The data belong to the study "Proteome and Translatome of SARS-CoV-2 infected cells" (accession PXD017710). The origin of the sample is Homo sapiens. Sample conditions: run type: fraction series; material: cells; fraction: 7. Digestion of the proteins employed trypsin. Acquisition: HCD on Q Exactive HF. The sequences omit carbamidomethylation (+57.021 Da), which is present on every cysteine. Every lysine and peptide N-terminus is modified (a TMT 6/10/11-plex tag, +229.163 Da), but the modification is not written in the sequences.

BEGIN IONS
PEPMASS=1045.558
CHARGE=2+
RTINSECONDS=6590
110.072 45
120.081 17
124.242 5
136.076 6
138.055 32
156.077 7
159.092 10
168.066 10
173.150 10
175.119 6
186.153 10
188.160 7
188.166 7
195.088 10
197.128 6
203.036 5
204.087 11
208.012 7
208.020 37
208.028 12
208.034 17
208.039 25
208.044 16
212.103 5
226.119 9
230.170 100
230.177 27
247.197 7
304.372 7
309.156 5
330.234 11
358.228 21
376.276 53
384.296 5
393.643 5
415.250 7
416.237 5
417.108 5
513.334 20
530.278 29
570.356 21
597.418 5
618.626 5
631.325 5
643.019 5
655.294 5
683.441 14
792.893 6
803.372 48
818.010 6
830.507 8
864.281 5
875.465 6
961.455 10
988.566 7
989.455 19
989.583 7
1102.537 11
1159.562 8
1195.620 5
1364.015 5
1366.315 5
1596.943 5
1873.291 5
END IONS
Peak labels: 376.276 = y1+ +K, 513.334 = y2+ +H, 570.356 = y3+ +G, 683.441 = y4+ +L, 830.507 = y5+ +F, 358.228 = b1+ +Q, 415.250 = b2+ +G, 530.278 = b3+ +D, 631.325 = b4+ +T, 803.372 = b6+ +GD, 989.455 = b7+ +W, 1102.537 = b8+ +I, 1159.562 = b9+ +G, 330.234 = a1+, 961.455 = a7+, 195.088 = GH internal, 110.072 = imm H, 120.081 = imm F, 159.092 = imm W, 230.170 = cleaved tag
ID: QGDTGDWIGTFLGHK (confidence 0.99)
Theoretical neutral mass: 2089.0998 Da
Explained intensity: 54%
Bonds covered: 13 of 14
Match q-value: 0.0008
Source protein: Serine-threonine kinase receptor-associated protein (STRAP, Q9Y3F4)
Protein's organism: Homo sapiens